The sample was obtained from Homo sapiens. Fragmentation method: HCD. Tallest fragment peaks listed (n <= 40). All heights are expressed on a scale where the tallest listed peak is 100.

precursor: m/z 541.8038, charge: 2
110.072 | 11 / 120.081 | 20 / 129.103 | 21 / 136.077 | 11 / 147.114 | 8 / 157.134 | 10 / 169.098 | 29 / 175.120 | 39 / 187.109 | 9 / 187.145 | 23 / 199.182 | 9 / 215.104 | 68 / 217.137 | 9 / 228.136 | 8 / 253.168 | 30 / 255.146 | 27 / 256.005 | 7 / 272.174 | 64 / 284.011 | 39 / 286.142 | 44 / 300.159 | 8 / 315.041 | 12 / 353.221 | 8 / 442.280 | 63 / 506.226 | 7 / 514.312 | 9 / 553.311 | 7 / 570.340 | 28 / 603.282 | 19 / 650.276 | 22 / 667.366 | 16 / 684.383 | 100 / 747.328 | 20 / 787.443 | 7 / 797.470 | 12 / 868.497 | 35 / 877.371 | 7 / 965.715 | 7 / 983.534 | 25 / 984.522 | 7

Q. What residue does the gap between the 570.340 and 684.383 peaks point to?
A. A gap of 114.043 fits asparagine (N), residue mass 114.043.

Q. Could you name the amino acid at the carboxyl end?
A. It is arginine (R).

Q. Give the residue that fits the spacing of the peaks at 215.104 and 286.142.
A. A difference of 71.038 is observed; it matches alanine (A), residue mass 71.037.

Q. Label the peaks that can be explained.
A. y1 +R at 175.120, y2 +P at 272.174, y4 +GL at 442.280, y5 +Q at 570.340, y6 +N at 684.383, y7 +L at 797.470, y9 +DA at 983.534, b2 +VD at 215.104, b3 +A at 286.142, y2-NH3 at 255.146, y5-NH3 at 553.311, a2 at 187.109, int(LN) at 228.136, int(DAL) at 300.159

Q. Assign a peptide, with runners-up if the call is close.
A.
1) VDALNQGLPR, 0.99

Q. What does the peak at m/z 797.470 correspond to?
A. The peak at m/z 797.470 belongs to y7, i.e. the last 7 residues (LNQGLPR), charge 1+.

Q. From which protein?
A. Kinesin-like protein KIF22 (KIF22, Q14807), residues 308 to 317.

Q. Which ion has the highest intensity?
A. It is y6 at m/z 684.383: the last 6 residues (NQGLPR), charge 1+.